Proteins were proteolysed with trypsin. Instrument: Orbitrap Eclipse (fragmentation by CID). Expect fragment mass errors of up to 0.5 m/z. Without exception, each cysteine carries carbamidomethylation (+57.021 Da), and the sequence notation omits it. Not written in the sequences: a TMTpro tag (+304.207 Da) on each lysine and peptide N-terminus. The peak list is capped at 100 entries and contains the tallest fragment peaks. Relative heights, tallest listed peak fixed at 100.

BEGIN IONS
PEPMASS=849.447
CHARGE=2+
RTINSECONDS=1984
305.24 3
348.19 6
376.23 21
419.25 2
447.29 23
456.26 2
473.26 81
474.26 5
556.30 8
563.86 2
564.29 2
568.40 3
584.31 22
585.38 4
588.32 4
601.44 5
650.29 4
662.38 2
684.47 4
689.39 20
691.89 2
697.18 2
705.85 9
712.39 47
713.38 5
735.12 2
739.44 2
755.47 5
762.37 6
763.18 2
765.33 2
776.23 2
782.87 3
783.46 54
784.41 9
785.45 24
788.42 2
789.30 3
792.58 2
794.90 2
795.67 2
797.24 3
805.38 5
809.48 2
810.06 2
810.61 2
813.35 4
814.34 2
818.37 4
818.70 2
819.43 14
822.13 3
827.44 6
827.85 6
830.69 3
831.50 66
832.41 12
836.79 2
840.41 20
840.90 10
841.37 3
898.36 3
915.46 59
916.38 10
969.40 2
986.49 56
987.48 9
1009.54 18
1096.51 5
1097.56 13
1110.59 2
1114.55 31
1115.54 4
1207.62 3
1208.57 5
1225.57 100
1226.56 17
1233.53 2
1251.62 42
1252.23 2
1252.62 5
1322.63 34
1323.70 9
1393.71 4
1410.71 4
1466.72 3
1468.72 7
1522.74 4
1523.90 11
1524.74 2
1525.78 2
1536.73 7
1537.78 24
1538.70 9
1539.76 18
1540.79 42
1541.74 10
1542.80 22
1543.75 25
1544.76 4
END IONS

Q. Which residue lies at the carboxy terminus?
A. Arginine [R].

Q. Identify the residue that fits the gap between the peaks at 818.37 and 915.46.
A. The spacing of 97.09 matches proline (P), whose residue mass is 97.05.

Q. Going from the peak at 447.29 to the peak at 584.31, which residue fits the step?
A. Gap of 137.02 observed, consistent with residue mass 137.06 for histidine (H).

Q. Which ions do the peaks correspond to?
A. 348.19: a1; 376.23: b1; 419.25: a2; 447.29: b2; 456.26: y4-17; 473.26: y4; 474.26: y4 M+1; 556.30: a3; 584.31: b3; 585.38: b3 M+1; 588.32: y5; 684.47: a4; 689.39: y6; 705.85: b11^2; 712.39: b4; 713.38: b4 M+1; 755.47: a5; 783.46: b5; 784.41: b5 M+1; 818.37: y7; 840.41: precursor-18^2; 898.36: y8-17; 915.46: y8; 916.38: y8 M+1; 969.40: y9-17; 986.49: y9; 987.48: y9 M+1; 1009.54: b7; 1096.51: y10-18; 1097.56: y10-17; 1110.59: b8; 1114.55: y10; 1115.54: y10 M+1; 1207.62: b9-18; 1208.57: b9-17; 1225.57: b9; 1226.56: b9 M+1; 1233.53: y11-18; 1251.62: y11; 1322.63: y12; 1323.70: y12 M+1; 1393.71: b11-17; 1410.71: b11; 1523.90: b12; 1524.74: b12 M+1

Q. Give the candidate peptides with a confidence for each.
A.
1. AAHQAPETDGQIR (prob. 0.99)